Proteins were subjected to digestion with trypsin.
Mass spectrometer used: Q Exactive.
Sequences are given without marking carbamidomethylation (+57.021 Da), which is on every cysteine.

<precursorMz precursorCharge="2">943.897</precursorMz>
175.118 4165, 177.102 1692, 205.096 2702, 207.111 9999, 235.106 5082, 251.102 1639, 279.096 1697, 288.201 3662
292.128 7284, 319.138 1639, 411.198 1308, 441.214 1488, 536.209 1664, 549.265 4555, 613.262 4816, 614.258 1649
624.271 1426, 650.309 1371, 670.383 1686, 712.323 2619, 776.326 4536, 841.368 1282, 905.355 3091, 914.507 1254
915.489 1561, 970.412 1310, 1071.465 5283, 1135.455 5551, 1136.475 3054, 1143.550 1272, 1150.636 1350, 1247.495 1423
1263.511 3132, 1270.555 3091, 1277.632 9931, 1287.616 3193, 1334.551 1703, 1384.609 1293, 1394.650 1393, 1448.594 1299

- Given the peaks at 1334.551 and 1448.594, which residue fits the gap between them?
  The gap comes to 114.043. The residue that fits is asparagine (N), residue mass 114.043.

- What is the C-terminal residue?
  That is lysine (K).

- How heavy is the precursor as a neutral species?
  The m/z less the proton mass (1.00728), all multiplied by 2, is 1885.779 Da.

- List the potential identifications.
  {"SFGFNAQTEEYGDM[Oxidation]FK": 0.99}

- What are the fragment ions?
  - 177.102: internal FG-28
- 205.096: internal FG
- 207.111: a2
- 235.106: b2
- 292.128: b3
- 319.138: internal GFN
- 441.214: y3
- 536.209: b5-17
- 549.265: y5-64
- 613.262: y5
- 624.271: b6
- 712.323: y6-64
- 776.326: y6
- 841.368: y7-64
- 970.412: y8-64
- 1135.455: y9
- 1263.511: y10
- 1270.555: y11-64
- 1334.551: y11
- 1448.594: y12

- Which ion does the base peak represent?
  Ion a2 is the peak at m/z 207.111: the first 2 residues (SF), charge 1+, minus CO.